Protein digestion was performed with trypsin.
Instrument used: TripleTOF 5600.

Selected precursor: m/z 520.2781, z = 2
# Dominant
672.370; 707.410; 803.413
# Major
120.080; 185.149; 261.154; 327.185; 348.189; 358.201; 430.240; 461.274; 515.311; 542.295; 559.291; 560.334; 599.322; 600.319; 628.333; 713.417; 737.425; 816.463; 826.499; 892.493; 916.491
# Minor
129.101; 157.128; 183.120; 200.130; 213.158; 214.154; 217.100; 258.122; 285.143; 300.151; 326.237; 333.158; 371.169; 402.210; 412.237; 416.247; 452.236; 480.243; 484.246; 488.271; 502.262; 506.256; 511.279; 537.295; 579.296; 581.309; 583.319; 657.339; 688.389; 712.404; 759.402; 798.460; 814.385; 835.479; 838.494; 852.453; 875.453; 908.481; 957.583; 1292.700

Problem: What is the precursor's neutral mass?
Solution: Applying (m/z − 1.00728) × 2 yields 1038.542 Da.

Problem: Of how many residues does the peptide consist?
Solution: Number of residues: 10.

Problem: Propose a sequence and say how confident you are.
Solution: FGQFVLSGGK
Match probability: 0.90
Close rivals: n/a

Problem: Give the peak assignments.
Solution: [(120.080, "imm. F"), (129.101, "y1-H2O"), (261.154, "y3"), (333.158, "b3"), (348.189, "y4"), (461.274, "y5"), (511.279, "precursor-H2O²⁺"), (579.296, "b5"), (707.410, "y7"), (835.479, "y8"), (875.453, "b9-H2O"), (892.493, "y9")]

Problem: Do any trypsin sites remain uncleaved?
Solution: No site was missed.

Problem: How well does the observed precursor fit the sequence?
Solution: Calculation gives m/z 520.2822, hence an error of -7.9 ppm.

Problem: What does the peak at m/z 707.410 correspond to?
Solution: That's y7 at m/z 707.410, in other words the last 7 residues (FVLSGGK), charge 1+.